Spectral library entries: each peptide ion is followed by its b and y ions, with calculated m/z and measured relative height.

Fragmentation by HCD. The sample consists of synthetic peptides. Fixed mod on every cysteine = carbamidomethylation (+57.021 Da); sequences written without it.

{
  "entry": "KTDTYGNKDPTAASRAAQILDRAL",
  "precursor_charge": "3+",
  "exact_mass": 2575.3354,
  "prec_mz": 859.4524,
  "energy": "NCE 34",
  "ions": {"132.10": [10, "y_1"], "230.15": [20, "b_2"], "345.18": [60, "b_3"], "359.24": [160, "y_3"], "446.22": [20, "b_4"], "474.27": [20, "y_4"], "587.35": [20, "y_5"], "609.29": [20, "b_5"], "642.87": [20, "y_12 2+"], "678.39": [20, "y_13 2+"], "700.44": [20, "y_6"], "777.44": [999, "y_15 2+"], "828.49": [10, "y_7"], "834.96": [90, "y_16 2+"], "899.00": [50, "y_17 2+"], "908.45": [20, "b_8"], "956.02": [30, "y_18 2+"], "970.57": [30, "y_9"], "984.53": [160, "y_19 2+"], "1023.47": [60, "b_9"], "1066.07": [80, "y_20 2+"], "1109.56": [20, "b_21 2+"], "1116.59": [50, "y_21 2+"], "1174.10": [30, "y_22 2+"], "1224.63": [30, "y_23 2+"]}
}

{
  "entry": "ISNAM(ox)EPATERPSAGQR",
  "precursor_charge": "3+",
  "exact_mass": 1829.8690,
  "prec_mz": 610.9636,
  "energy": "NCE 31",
  "ions": {"175.12": [40, "y_1"], "201.12": [90, "b_2"], "315.17": [50, "b_3"], "386.20": [80, "b_4"], "450.74": [20, "y_8 2+"], "501.26": [30, "y_9 2+"], "533.24": [10, "b_5"], "536.78": [40, "y_10 2+"], "585.30": [999, "y_11 2+"], "615.32": [60, "y_6"], "649.83": [440, "y_12 2+"], "723.34": [509, "y_13 2+"], "758.86": [350, "y_14 2+"], "771.42": [20, "y_7"], "815.88": [280, "y_15 2+"], "859.40": [500, "y_16 2+"]}
}

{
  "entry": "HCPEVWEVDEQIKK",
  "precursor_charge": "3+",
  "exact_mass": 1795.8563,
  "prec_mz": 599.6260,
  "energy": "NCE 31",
  "ions": {"147.11": [130, "y_1"], "262.60": [50, "b_4 2+"], "275.21": [150, "y_2"], "298.10": [619, "b_2"], "312.13": [10, "b_5 2+"], "323.20": [20, "y_5 2+"], "380.71": [40, "y_6 2+"], "388.29": [70, "y_3"], "405.17": [110, "b_6 2+"], "430.25": [150, "y_7 2+"], "469.69": [60, "b_7 2+"], "494.77": [40, "y_8 2+"], "516.35": [70, "y_4"], "519.23": [10, "b_8 2+"], "524.19": [310, "b_4"], "587.81": [100, "y_9 2+"], "623.26": [999, "b_5"], "637.34": [20, "y_10 2+"], "645.39": [170, "y_5"], "750.39": [190, "y_12 2+"], "760.42": [519, "y_6"], "809.34": [340, "b_6"], "830.41": [80, "y_13 2+"], "859.49": [500, "y_7"], "938.38": [270, "b_7"], "988.53": [360, "y_8"], "1037.45": [30, "b_8"], "1152.48": [20, "b_9"], "1174.61": [120, "y_9"], "1273.68": [30, "y_10"], "1281.52": [10, "b_10"], "1409.58": [20, "b_11"]}
}

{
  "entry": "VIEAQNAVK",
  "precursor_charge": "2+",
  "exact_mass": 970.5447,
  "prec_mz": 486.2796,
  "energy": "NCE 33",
  "ions": {"147.11": [390, "y_1"], "213.16": [240, "b_2"], "246.18": [40, "y_2"], "317.22": [80, "y_3"], "342.20": [30, "b_3"], "431.26": [110, "y_4"], "436.75": [60, "y_8 2+"], "559.32": [70, "y_5"], "630.36": [320, "y_6"], "759.40": [999, "y_7"], "872.48": [170, "y_8"]}
}